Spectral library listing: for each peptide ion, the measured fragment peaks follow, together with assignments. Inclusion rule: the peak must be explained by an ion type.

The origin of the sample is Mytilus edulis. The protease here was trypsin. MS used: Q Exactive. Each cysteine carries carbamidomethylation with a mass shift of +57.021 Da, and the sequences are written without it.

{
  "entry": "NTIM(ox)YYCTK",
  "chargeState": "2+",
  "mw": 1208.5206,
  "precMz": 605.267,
  "MZ": [84.081, 86.097, 87.055, 129.102, 130.086, 133.042, 136.075, 147.112, 188.102, 198.087, 199.070, 216.097, 230.150, 248.160, 311.170, 329.180, 408.190, 474.168, 571.253, 734.313, 817.350, 881.351, 930.435],
  "I": [31, 67, 10, 57, 20, 11, 100, 24, 33, 27, 3, 35, 7, 19, 15, 4, 35, 14, 34, 45, 49, 38, 24],
  "label": ["K-NH3 immonium", "L/I immonium", "a(1)+", "y(1)-H2O+", "y(1)-NH3+", "C(cam) immonium", "Y immonium", "y(1)+", "a(2)+", "b(2)-H2O+", "b(2)-NH3+", "b(2)+", "y(2)-H2O+", "y(2)+", "b(3)-H2O+", "b(3)+", "y(3)+", "int. M(ox)YY", "y(4)+", "y(5)+", "y(6)-CH4SO+", "y(6)+", "y(7)-CH4SO+"]
}
Conf.: 0.99

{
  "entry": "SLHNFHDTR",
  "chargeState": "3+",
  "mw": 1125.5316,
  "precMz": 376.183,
  "MZ": [86.096, 87.055, 88.039, 110.071, 112.087, 120.080, 158.091, 173.128, 175.118, 201.122, 223.154, 224.113, 251.149, 252.108, 253.090, 257.138, 259.138, 264.628, 276.165, 285.132, 309.477, 320.171, 338.184, 347.170, 373.180, 374.169, 391.191, 395.185, 399.174, 400.160, 452.224, 455.201, 463.713, 514.201, 528.251, 675.318, 772.335, 789.360],
  "I": [32, 10, 4, 100, 2, 13, 4, 56, 16, 2, 2, 1, 4, 17, 5, 1, 3, 7, 64, 4, 13, 2, 3, 3, 1, 1, 16, 4, 6, 2, 2, 2, 7, 2, 9, 10, 4, 15],
  "label": ["L/I immonium", "N immonium", "D immonium", "H immonium", "R-NH3 immonium", "F immonium", "y(1)-NH3+", "a(2)+", "y(1)+", "b(2)+", "int. LH-CO", "int. HN-CO", "int. LH", "int. HN", "int. HD", "int. FH-CO", "y(2)-NH3+", "y(4)++", "y(2)+", "int. FH", "y(7)+++", "b(3)-H2O+", "b(3)+", "y(8)+++", "y(3)-H2O+", "y(3)-NH3+", "y(3)+", "y(6)++", "int. HNF", "int. FHD", "b(4)+", "y(7)-NH3++", "y(7)++", "int. NFHD", "y(4)+", "y(5)+", "y(6)-NH3+", "y(6)+"]
}
Conf.: 0.99

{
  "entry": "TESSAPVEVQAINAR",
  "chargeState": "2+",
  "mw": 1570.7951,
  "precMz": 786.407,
  "MZ": [159.076, 169.133, 175.118, 197.128, 199.071, 201.123, 203.101, 213.086, 217.081, 228.132, 229.118, 231.096, 300.119, 318.129, 326.170, 360.198, 387.151, 458.186, 473.280, 476.205, 544.317, 548.808, 672.379, 771.447, 883.467, 900.489, 999.553, 1096.609, 1167.650, 1254.669, 1341.720],
  "I": [1, 5, 6, 5, 3, 1, 10, 2, 5, 1, 1, 13, 5, 3, 7, 3, 5, 5, 2, 2, 7, 7, 13, 12, 2, 22, 7, 100, 7, 6, 12],
  "label": ["int. SA", "int. PV-CO", "y(1)+", "int. PV", "int. ES-H2O", "int. VE-CO", "a(2)+", "b(2)-H2O+", "int. ES", "int. VQ", "int. VE", "b(2)+", "b(3)-H2O+", "b(3)+", "int. PVE", "y(3)+", "b(4)-H2O+", "b(5)-H2O+", "y(4)+", "b(5)+", "y(5)+", "y(10)++", "y(6)+", "y(7)+", "y(8)-NH3+", "y(8)+", "y(9)+", "y(10)+", "y(11)+", "y(12)+", "y(13)+"]
}
Conf.: 0.99

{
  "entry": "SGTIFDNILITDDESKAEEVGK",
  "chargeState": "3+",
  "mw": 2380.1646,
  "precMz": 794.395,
  "MZ": [186.123, 187.143, 199.180, 200.139, 201.087, 202.082, 204.134, 215.139, 218.113, 227.175, 228.097, 228.132, 230.077, 233.164, 246.108, 261.159, 263.103, 303.202, 331.198, 332.107, 341.181, 341.219, 343.160, 359.192, 376.184, 377.145, 414.237, 432.244, 456.247, 461.153, 488.252, 490.230, 561.288, 603.778, 632.323, 654.299, 710.843, 711.348, 717.316, 718.307, 760.414, 767.384, 823.928, 830.402, 847.450, 938.458, 943.483, 958.474, 976.491, 1011.997, 1012.490, 1091.511, 1188.528, 1189.535, 1206.545, 1289.580, 1307.594, 1402.674, 1420.677, 1515.753, 1533.762],
  "I": [3, 19, 12, 13, 3, 3, 23, 3, 6, 8, 42, 10, 27, 6, 48, 3, 13, 13, 5, 6, 21, 8, 32, 6, 2, 42, 3, 6, 15, 3, 5, 34, 10, 3, 25, 25, 12, 12, 5, 2, 10, 22, 3, 6, 15, 8, 3, 5, 14, 8, 13, 20, 2, 3, 31, 11, 100, 6, 57, 7, 40],
  "label": ["y(2)-H2O+", "int. TI-CO", "int. IL-CO", "int. KA", "int. AE", "int. DN-CO", "y(2)+", "int. TI", "a(3)+", "int. IL", "b(3)-H2O+", "int. NI", "int. DN", "int. IF-CO", "b(3)+", "int. IF", "int. FD", "y(3)+", "a(4)+", "int. TDD", "b(4)-H2O+", "int. NIL", "int. DNI", "b(4)+", "int. IFD", "int. FDN", "y(4)-H2O+", "y(4)+", "int. DNIL", "int. TDDE", "b(5)-H2O+", "int. IFDN", "y(5)+", "y(11)++", "y(6)+", "y(12)++", "y(13)++", "y(13)++ M+1", "b(7)-H2O+", "b(7)-NH3+", "y(7)+", "y(14)++", "y(15)++", "b(8)-H2O+", "y(8)+", "y(17)++", "b(9)-H2O+", "y(9)-H2O+", "y(9)+", "y(18)++", "y(18)++ M+1", "y(10)+", "y(11)-H2O+", "y(11)-H2O+ M+1", "y(11)+", "y(12)-H2O+", "y(12)+", "y(13)-H2O+", "y(13)+", "y(14)-H2O+", "y(14)+"]
}
Conf.: 0.99